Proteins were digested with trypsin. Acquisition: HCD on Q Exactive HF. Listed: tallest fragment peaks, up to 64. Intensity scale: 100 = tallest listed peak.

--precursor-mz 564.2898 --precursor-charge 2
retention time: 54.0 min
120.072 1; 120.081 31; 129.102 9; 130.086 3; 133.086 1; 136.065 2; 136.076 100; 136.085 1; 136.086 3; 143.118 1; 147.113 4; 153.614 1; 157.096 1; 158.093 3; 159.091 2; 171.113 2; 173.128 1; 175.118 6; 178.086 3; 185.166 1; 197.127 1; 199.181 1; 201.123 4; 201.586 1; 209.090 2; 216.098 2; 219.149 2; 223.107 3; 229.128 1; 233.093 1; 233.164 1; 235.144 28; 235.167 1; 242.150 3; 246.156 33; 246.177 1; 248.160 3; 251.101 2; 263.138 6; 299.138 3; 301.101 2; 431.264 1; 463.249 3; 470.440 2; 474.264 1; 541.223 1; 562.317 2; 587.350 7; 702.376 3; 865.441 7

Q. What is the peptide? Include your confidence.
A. VYYDLLDAR (prob. 0.99)

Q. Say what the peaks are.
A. 136.076 immonium Y, 246.156 y2, 235.144 a2, 865.441 y7, 587.350 y5, 175.118 y1, 263.138 b2, 702.376 y6, 158.093 y1-NH3, 474.264 y4, 541.223 b4, 229.128 y2-NH3

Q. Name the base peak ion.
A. m/z 136.076 is labelled immonium Y, which refers to the immonium ion of tyrosine.

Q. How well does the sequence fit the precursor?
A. From the calculated m/z, 564.2902, an error of -0.7 ppm follows.

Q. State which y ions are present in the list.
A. y1, y2, y4, y5, y6 and y7.

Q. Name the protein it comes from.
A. 2-oxoglutarate dehydrogenase E1 component (sucA, A0AAJ6CRN5, Aeromonas caviae), residues 827 to 835 (shared; other genes: 4).